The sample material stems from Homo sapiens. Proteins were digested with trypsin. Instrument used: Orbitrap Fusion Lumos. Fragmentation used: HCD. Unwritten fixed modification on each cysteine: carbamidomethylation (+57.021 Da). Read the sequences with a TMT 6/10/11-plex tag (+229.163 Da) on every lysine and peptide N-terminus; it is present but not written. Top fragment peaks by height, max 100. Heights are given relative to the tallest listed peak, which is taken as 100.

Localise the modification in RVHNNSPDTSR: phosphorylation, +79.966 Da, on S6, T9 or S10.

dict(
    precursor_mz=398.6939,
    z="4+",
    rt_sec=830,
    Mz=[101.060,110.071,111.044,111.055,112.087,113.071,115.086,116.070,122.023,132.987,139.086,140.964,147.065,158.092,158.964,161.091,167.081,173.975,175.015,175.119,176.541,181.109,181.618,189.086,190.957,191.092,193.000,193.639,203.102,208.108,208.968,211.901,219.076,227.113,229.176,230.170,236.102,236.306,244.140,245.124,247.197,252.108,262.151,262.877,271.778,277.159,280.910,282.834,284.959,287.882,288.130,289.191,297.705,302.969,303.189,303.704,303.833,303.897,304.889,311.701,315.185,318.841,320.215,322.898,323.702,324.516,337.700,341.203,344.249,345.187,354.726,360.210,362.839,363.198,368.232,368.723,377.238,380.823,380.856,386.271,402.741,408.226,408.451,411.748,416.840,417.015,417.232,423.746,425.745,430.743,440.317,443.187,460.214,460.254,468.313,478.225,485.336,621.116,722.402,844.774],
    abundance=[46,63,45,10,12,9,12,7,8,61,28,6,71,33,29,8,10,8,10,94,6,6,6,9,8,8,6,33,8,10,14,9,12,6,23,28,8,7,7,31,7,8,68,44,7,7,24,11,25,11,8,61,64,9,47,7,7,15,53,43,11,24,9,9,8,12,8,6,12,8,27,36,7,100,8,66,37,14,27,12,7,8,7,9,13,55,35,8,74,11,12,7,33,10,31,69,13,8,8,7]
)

The observation of y3 at 363.198 and y4 at 478.225 is consistent with S6 and inconsistent with T9. S6 fits y2 at 262.151, y3 at 363.198 and y4 at 478.225; the alternative, S10, fails to. Site: S6. Peptide: RVHNNS[+79.9663]PDTSR.

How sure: 99%
Fragment ions: 110.071 = imm H, 112.087 = imm R-NH3, 158.092 = y1-NH3, 161.091 = internal TS-CO, 175.119 = y1, 189.086 = internal TS, 193.639 = b1(2+), 230.170 = tag ion, 244.140 = y2-H2O, 245.124 = y2-NH3, 252.108 = internal HN, 262.151 = y2, 303.189 = b3-NH3(2+), 311.701 = b3(2+), 345.187 = y3-H2O, 360.210 = b4-NH3(2+), 363.198 = y3, 368.723 = b4(2+), 386.271 = b1, 417.232 = b5-NH3(2+), 425.745 = b5(2+), 460.214 = y4-H2O, 460.254 = b6-H3PO4(2+), 468.313 = b2-NH3, 478.225 = y4, 485.336 = b2